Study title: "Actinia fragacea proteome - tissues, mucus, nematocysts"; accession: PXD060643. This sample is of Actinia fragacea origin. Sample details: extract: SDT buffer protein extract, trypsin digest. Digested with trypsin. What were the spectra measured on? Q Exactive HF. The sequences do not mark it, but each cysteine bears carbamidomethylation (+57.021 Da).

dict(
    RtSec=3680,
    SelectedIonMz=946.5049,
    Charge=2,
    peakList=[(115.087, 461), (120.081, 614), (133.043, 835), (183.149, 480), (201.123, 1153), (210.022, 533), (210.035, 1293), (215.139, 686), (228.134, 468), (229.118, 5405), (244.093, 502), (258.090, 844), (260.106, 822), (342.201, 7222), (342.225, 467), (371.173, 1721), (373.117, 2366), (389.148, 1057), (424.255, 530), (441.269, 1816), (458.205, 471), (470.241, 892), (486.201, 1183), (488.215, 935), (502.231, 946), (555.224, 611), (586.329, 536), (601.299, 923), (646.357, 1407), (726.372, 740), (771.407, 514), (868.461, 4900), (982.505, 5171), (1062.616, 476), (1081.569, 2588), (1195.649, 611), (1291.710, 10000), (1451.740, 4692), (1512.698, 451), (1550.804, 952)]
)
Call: DLLVCPIVNPGQTNRPV (very strong)
Chemical formula: C82H138N24O25S
Matched intensity: 80%
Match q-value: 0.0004
Protein match: Uncharacterized protein LOC116290231 (LOC116290231, A0A6P8HK77)
Residues: 731-747
Measured neutral mass: 1890.995 Da
Peptide ends: one end was not made by the enzyme
Identified fragments: 133.043 (immonium C(cam)), 201.123 (a2), 215.139 (y2), 229.118 (b2), 258.090 (internal-CP), 260.106 (internal-VC), 342.201 (b3), 371.173 (internal-CPI), 424.255 (internal-PIVN), 441.269 (b4), 470.241 (internal-LVCP), 586.329 (y5), 601.299 (b5), 646.357 (y12 2+), 726.372 (y13 2+), 771.407 (y7), 868.461 (y8), 982.505 (y9), 1081.569 (y10), 1291.710 (y12), 1451.740 (y13), 1550.804 (y14)